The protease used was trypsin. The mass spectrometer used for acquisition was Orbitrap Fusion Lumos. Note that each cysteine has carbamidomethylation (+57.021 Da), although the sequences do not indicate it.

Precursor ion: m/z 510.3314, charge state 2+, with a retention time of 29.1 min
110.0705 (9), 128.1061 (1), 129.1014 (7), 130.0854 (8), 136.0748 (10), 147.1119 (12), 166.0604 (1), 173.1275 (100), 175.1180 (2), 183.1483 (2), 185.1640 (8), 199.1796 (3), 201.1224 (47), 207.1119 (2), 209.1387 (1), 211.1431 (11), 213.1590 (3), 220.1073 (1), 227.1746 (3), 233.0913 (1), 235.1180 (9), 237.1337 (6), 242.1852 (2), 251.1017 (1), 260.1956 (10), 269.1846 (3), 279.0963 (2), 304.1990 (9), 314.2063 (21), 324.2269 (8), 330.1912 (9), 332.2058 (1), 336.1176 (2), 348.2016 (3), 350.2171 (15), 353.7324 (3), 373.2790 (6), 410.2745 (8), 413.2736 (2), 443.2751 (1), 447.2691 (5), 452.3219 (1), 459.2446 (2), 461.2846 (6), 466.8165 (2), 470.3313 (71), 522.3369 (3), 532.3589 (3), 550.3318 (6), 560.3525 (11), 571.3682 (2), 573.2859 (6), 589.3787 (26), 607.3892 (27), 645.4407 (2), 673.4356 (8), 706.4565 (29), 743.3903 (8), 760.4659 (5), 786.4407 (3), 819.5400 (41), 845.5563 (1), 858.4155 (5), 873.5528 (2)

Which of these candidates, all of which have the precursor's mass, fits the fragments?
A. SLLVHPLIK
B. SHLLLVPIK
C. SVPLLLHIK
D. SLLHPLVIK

SLLVHPLIK, candidate A.

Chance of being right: 99%
Labelled peaks:
imm(H): 110.0705
y1-H2O: 129.1014
y1-NH3: 130.0854
y1: 147.1119
a2: 173.1275
int PL-CO: 183.1483
int LV-CO: 185.1640
int LL-CO: 199.1796
b2: 201.1224
int VH-CO: 209.1387
int PL: 211.1431
int LV: 213.1590
int LL: 227.1746
int HP: 235.1180
int VH: 237.1337
y2-H2O: 242.1852
y2: 260.1956
y5++: 304.1990
b3: 314.2063
int PLI: 324.2269
int HPL: 348.2016
int LVH: 350.2171
y6++: 353.7324
y3: 373.2790
y7++: 410.2745
b4: 413.2736
int LVHP: 447.2691
y4-H2O: 452.3219
int HPLI: 461.2846
y8++: 466.8165
y4: 470.3313
a5: 522.3369
b5: 550.3318
y5: 607.3892
y6: 706.4565
b7: 760.4659
y7: 819.5400
a8: 845.5563
b8: 873.5528